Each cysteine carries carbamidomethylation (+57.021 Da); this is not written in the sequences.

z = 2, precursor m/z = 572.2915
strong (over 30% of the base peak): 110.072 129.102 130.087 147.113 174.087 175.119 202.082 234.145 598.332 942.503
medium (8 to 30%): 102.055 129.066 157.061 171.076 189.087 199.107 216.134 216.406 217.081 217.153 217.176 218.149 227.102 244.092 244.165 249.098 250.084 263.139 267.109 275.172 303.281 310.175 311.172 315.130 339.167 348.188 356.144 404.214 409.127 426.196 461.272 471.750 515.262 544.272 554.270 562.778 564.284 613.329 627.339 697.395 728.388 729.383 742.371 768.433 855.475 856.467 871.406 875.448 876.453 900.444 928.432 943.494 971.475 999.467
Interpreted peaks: 147.11 [y1+ +K], 234.15 [y2+ +S], 348.19 [y3+ +N], 461.27 [y4+ +L], 598.33 [y5+ +H], 697.40 [y6+ +V], 768.43 [y7+ +A], 855.48 [y8+ +S], 942.50 [y9+ +S], 471.75 [y9++], 515.26 [y10++ +S], 202.08 [b2+ +NS], 129.10 [y1-H2O+], 130.09 [y1-NH3+], 216.13 [y2-H2O+], 174.09 [a2+], 110.07 [imm(H)]
Likeliest peptide: NSSSAVHLNSK
Confidence in the match: 99%
Modifications: none
Chemical formula: C46H78N16O18
Error: +0.4 ppm
Matched intensity: 47%
Bonds covered: 10 of 10
Organism: Homo sapiens
Neutral mass: 1142.568 Da
Residues the ladder does not order: none

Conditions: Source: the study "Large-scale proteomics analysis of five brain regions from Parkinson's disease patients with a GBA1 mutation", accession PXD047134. Species: Homo sapiens. Recorded for this sample: material: brain tissue; clinical group: idiopathic Parkinson's disease. The digestion used trypsin. Acquisition: HCD on Q Exactive HF.